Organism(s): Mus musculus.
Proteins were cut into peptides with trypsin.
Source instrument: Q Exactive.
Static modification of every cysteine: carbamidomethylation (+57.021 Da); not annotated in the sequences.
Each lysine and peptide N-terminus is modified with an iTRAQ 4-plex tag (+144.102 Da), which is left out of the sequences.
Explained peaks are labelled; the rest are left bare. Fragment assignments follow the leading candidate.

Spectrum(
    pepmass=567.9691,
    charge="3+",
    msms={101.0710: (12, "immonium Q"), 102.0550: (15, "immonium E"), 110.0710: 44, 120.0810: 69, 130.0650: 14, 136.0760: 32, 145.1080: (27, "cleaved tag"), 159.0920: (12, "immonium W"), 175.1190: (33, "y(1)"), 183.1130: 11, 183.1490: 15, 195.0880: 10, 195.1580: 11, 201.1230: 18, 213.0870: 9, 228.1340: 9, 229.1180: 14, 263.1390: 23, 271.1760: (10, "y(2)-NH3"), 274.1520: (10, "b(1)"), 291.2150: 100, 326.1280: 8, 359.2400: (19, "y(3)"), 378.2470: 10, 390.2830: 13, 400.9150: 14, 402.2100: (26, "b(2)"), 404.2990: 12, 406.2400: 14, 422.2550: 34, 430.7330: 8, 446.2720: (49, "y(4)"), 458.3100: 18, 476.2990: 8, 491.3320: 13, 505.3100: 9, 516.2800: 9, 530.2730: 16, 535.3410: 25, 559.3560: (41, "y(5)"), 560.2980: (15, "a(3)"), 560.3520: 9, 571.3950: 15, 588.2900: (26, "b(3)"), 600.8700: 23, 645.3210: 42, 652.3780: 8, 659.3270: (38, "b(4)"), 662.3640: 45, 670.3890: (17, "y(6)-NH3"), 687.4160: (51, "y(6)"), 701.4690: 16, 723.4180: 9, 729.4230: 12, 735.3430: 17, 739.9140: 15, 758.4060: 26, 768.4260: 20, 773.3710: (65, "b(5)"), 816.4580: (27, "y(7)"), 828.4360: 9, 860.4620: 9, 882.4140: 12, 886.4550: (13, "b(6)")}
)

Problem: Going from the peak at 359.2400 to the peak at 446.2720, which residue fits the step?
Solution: Observed 87.0320, residue mass 87.0320, matched to serine (S).

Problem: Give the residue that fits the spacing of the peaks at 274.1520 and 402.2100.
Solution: The spacing comes out at 128.0580. That corresponds to glutamine (Q), residue mass 128.0586.

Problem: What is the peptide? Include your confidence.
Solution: EQWANLEQLSAIR (90%)

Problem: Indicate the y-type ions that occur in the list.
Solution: y1, y3, y4, y5, y6 and y7.